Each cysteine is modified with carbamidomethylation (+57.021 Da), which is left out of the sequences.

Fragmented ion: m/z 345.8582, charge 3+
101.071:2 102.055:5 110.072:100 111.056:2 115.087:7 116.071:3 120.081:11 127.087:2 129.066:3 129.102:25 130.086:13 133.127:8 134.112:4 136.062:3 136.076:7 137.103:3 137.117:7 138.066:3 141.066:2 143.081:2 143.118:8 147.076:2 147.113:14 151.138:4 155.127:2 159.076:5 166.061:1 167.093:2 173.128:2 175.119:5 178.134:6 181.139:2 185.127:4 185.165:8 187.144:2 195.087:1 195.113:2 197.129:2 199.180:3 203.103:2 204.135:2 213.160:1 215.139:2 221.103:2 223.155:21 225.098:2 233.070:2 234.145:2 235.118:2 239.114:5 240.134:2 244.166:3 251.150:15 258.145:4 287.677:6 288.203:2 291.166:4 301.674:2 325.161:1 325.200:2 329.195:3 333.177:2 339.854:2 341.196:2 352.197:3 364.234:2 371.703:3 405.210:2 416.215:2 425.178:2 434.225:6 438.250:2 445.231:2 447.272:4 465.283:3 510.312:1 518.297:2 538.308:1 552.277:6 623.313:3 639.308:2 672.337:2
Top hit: HILTHTGEK - very likely, 95%
Modifications: none
Elemental formula: C45H74N14O14
Cleavages seen: 6 of 8
Organism: Homo sapiens
Observed mass: 1034.553 Da
Residues the ladder does not order: H1-I2, G7-E8
Marked peaks: 110.072 H immonium; 129.102 y1-H2O; 223.155 a2; 251.150 b2; 147.113 y1; 130.086 y1-NH3; 434.225 y4; 102.055 E immonium; 239.114 internal-TH; 159.076 internal-TG; 447.272 b4-H2O; 258.145 y2-H2O; 465.283 b4; 371.703 b7-H2O 2+; 352.197 b6 2+; 301.674 b5 2+; 445.231 b8 2+; 187.144 internal-LT-CO; 333.177 y3; 215.139 internal-LT; 364.234 b3; 197.129 internal-LT-H2O; 339.854 precursor-H2O 3+; 221.103 internal-TH-H2O; 167.093 y3 2+; 425.178 internal-HTGE; 141.066 internal-TG-H2O; 416.215 y4-H2O; 672.337 y6

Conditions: Organism of origin: Homo sapiens. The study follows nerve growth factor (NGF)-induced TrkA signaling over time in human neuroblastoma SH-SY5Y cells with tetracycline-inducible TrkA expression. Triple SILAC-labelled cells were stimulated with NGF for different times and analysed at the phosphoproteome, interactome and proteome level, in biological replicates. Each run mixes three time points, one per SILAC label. Recorded for this sample: strain: SH-SY5Y; material: cells; genotype: tetracycline-inducible TrkA expression, induced; treatment: NGF, unstimulated control (SILAC mix); method: Q Exactive, triple SILAC labelling; extract: whole proteome, fractionated; silac time points: 0, 24, 48 h; fraction: F7. Digestion of the proteins employed trypsin. The fragments were produced by HCD.